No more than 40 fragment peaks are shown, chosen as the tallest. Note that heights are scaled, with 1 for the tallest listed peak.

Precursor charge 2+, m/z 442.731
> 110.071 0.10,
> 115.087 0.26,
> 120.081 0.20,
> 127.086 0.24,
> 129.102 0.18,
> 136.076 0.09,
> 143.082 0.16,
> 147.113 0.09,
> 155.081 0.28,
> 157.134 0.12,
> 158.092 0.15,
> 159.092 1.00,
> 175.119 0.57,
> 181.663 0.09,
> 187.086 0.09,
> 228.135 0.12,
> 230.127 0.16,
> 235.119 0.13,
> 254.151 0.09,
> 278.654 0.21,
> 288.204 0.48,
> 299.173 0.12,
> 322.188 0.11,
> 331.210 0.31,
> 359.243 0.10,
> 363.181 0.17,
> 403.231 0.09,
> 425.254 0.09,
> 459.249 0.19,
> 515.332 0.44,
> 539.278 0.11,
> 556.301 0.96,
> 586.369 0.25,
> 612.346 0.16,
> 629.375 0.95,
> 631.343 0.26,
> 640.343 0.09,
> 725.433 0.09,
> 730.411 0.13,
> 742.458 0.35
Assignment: AAWPHFR
Confidence in the match: 98%
Modifications: none
Calculated monoisotopic mass: 883.4453 Da
Cleavages seen: 5 of 6
Protein: Putative short-chain type dehydrogenase/reductase Rv0148 (Rv0148, P96825)
Position in protein: 133-139
Order not fixed by the main ion series: none
Peak labels: 159.092 is immonium W, 556.301 is y4, 175.119 is y1, 115.087 is a2, 278.654 is y4^2, 120.081 is immonium F, 459.249 is y3, 363.181 is y5-NH3^2, 143.082 is b2, 158.092 is y1-NH3, 235.119 is int(PH), 539.278 is y4-NH3, 322.188 is y2, 110.071 is immonium H
Likely co-fragmented peptide: GPVLDDLR, charge 2, m/z 442.75; its peaks: 155.081 is b2, 254.151 is b3, 288.204 is y2, 403.231 is y3, 631.343 is y5, 730.411 is y6

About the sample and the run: Organism of origin: Mycobacterium tuberculosis H37Rv. Enzymatic digestion was performed using trypsin. For these measurements the instrument was Orbitrap Eclipse.